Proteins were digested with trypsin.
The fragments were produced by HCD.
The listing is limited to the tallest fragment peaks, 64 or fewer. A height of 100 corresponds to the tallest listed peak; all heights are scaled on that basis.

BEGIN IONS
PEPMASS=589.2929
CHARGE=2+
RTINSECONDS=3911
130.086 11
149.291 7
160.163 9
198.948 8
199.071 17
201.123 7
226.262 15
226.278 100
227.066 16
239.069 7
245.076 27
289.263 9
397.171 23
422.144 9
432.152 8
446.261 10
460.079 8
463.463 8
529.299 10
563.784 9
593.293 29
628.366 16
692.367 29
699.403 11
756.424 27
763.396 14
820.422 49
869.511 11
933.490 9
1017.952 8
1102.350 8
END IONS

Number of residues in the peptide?
It contains 11 residues.

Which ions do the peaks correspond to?
130.086 -> y1-NH3; 227.066 -> b2-H2O; 245.076 -> b2; 397.171 -> b4-H2O; 446.261 -> y4; 529.299 -> y5-CH4SO; 593.293 -> y5; 628.366 -> y6-CH4SO; 692.367 -> y6; 699.403 -> y7-CH4SO; 756.424 -> y8-CH4SO; 763.396 -> y7; 820.422 -> y8; 869.511 -> y9-CH4SO; 933.490 -> y9

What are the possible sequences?
EDLGAVM[+15.9949]DAIK (secure, 99%)

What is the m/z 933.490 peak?
m/z 933.490: y9, the last 9 residues (LGAVMDAIK), charge 1+.